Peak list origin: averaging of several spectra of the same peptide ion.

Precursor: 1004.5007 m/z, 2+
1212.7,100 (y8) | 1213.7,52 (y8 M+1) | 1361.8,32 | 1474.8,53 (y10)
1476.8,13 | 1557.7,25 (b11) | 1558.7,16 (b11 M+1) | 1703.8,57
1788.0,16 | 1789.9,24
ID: [iTRAQ8plex]-NDDFPEPSGYMK[iTRAQ8plex] - 90%
Mods: an iTRAQ 8-plex tag on the N-terminus and an iTRAQ 8-plex tag on K12

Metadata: Material from Arabidopsis thaliana was analysed. Frag. method: CID. The fragment scans are low resolution (about ±0.5 m/z).